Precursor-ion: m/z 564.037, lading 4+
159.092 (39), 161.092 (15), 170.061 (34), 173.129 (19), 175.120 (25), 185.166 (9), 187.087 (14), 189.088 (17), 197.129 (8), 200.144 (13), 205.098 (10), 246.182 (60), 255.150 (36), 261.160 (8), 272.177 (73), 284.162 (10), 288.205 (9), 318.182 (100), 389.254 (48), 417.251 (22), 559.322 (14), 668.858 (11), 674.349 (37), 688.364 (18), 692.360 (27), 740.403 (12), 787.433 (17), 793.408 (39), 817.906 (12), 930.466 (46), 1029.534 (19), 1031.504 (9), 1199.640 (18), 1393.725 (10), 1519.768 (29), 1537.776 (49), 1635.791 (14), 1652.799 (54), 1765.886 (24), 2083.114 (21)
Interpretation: WITSLDGSGHGLVHTSTDTLR
Match confidence: 0.99
Modifications: none | Bond coverage: 13 of 20 | Source protein: DUF5107 domain-containing protein (SRIMR7_07075, A0ABY3YV89) | Protein positions: 275-295 | Species: Streptomyces rimosus | Precursor neutral mass: 2252.119 Da | Order taken from the database: W1-S4, G7-S8, G11-L12, S16-D18
Marked peaks: 159.092: imm W; 161.092: TS-CO internal; 175.120: y1; 189.088: TS internal; 272.177: a2; 288.205: y2; 389.254: y3; 668.858: y12++; 674.349: y6-H2O; 688.364: y13-H2O++; 692.360: y6; 793.408: y7; 817.906: y16-H2O++; 930.466: y8; 1029.534: y9; 1199.640: y11; 1393.725: y13; 1519.768: y15-H2O; 1537.776: y15; 1635.791: y16-NH3; 1652.799: y16; 1765.886: y17

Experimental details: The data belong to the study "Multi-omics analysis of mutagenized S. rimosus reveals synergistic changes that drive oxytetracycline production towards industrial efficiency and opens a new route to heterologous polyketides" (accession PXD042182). The biological material was derived from Streptomyces rimosus subsp. rimosus. Conditions of this sample: material: cells. Digestion enzyme: trypsin. Data acquired on Q Exactive HF. Peaks come from MaxQuant's processed lists, in which most multiply charged fragments are given as 1+.